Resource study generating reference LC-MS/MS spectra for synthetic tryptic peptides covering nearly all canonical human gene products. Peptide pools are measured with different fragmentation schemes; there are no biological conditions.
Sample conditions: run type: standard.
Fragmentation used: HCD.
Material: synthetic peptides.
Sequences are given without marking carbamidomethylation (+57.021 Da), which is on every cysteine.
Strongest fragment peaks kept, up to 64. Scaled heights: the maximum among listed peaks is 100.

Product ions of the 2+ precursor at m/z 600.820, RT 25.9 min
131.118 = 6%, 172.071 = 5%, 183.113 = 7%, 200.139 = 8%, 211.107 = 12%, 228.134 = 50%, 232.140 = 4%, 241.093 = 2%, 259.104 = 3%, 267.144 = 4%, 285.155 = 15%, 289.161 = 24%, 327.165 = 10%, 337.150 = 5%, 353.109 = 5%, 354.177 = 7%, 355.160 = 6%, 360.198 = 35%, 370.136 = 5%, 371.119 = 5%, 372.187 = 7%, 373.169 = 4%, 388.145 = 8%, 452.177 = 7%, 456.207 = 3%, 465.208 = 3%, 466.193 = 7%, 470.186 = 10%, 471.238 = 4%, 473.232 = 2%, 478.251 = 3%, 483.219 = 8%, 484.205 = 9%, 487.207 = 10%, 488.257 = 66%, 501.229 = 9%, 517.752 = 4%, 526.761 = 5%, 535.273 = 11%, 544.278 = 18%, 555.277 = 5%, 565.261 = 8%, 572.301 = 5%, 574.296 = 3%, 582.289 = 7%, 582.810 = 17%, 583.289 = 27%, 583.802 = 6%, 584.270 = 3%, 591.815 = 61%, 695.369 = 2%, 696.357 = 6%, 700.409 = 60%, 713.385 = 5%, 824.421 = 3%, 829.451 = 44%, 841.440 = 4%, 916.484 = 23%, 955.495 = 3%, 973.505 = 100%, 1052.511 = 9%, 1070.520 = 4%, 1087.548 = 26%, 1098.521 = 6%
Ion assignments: 172.071 -> internal-NG, 200.139 -> a2+, 211.107 -> b2-NH3+, 228.134 -> b2+, 232.140 -> y2+, 241.093 -> internal-NGS-H2O, 259.104 -> internal-NGS, 267.144 -> b3-H2O+, 285.155 -> b3+, 289.161 -> y3+, 354.177 -> b4-H2O+, 355.160 -> b4-NH3+, 360.198 -> y4+, 372.187 -> b4+, 373.169 -> internal-GSEV, 388.145 -> internal-NGSE, 473.232 -> a5+, 478.251 -> y10-H2O++, 483.219 -> b5-H2O+, 484.205 -> b5-NH3+, 488.257 -> y5+, 501.229 -> b5+, 535.273 -> y11-H2O++, 544.278 -> y11++, 582.289 -> b6-H2O+, 591.815 -> p-H2O++, 695.369 -> b7-H2O+, 696.357 -> b7-NH3+, 700.409 -> y7+, 713.385 -> b7+, 824.421 -> b8-NH3+, 829.451 -> y8+, 841.440 -> b8+, 916.484 -> y9+, 955.495 -> y10-H2O+, 973.505 -> y10+, 1070.520 -> y11-NH3+, 1087.548 -> y11+
Top hit: INGSEVIQAGGR (99%)
Modifications: none
Calculated mass: 1199.6258 Da
Bond coverage: 9 of 11
Precursor neutral mass: 1199.625 Da
Order not fixed by the main ion series: V6-I7, G11-R12